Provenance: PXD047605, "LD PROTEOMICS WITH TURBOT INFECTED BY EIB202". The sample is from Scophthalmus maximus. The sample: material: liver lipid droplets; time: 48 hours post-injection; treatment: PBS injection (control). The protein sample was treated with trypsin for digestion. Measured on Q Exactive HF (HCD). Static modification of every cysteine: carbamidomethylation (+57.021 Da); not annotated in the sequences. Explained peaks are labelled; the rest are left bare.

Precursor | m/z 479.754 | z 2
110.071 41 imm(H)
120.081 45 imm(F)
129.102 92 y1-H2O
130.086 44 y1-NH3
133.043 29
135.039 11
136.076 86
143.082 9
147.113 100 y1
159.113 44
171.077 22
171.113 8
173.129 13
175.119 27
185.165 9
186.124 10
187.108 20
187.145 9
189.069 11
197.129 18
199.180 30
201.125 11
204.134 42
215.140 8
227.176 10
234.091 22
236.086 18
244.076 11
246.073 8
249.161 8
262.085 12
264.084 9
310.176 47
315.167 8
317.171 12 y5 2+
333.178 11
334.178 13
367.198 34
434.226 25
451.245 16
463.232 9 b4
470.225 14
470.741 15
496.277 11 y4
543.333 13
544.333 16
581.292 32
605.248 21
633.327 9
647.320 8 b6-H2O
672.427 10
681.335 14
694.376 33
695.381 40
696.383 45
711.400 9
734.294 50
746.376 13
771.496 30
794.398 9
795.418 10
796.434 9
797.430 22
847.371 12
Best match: [-17.0265]-QTIHTTFK (prob. 90%)
PTMs: cyclisation to pyroglutamate on the N-terminus
Molecular formula: C44H67N11O13
Monoisotopic mass: 957.4920 Da
Matched intensity: 25%
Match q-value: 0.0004
Observed mass: 957.493 Da